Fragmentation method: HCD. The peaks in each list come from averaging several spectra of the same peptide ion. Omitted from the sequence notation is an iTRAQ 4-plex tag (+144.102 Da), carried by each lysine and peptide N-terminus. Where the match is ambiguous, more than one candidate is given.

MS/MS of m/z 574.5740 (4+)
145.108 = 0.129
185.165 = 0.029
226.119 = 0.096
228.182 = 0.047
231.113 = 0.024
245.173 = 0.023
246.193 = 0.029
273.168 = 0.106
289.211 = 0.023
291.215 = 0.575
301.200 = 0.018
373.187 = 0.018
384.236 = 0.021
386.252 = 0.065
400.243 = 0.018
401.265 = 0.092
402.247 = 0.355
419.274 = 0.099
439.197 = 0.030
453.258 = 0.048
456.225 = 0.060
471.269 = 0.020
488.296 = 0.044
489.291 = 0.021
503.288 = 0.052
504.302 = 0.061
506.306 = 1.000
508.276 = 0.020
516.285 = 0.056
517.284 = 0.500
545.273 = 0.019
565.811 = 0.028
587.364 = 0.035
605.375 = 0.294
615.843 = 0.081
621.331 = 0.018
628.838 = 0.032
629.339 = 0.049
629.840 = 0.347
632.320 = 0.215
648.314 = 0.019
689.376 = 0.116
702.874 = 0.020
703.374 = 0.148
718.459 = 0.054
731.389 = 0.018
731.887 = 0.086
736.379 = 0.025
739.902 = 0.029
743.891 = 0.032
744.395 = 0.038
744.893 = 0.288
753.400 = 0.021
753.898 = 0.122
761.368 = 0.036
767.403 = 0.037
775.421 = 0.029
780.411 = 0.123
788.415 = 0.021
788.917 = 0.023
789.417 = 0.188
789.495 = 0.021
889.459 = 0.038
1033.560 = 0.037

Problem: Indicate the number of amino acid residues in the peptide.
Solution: 16 residues long.

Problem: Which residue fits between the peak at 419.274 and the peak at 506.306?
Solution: The spacing comes out at 87.032. That corresponds to serine (S), residue mass 87.032.

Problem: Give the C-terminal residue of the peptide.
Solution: K = lysine.

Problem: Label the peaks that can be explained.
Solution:
m/z 291.215: y1 +K
m/z 419.274: y2 +Q
m/z 506.306: y3 +S
m/z 605.375: y4 +V
m/z 718.459: y5 +L
m/z 789.495: y6 +A
m/z 273.168: b1 +Q
m/z 386.252: b2 +L
m/z 632.320: b4 +MD
m/z 761.368: b5 +E
m/z 1033.560: b6 +K
m/z 565.811: b7 2+ +P
m/z 629.840: b8 2+ +Q
m/z 703.374: b9 2+ +F
m/z 753.898: b10 2+ +T
m/z 789.417: b11 2+ +A
m/z 401.265: y2-H2O
m/z 402.247: y2-NH3
m/z 488.296: y3-H2O
m/z 587.364: y4-H2O
m/z 508.276: b6-H2O 2+
m/z 621.331: b8-NH3 2+
m/z 744.893: b10-H2O 2+
m/z 780.411: b11-H2O 2+
m/z 245.173: a1
m/z 226.119: PQ internal
m/z 373.187: PQF internal
m/z 545.273: PQFTA internal
m/z 648.314: MDEK internal
m/z 145.108: tag ion
m/z 489.291: y3-H2O isotope

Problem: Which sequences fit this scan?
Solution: QLMDEKPQFTALVSQK (almost certain)

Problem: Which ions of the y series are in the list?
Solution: y1, y2, y3, y4, y5 and y6.

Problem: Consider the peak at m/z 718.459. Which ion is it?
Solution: The ion observed at m/z 718.459 is y5. It represents the last 5 residues (LVSQK), charge 1+.

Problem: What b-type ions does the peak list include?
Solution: b1, b2, b4, b5, b6, b7, b8, b9, b10 and b11.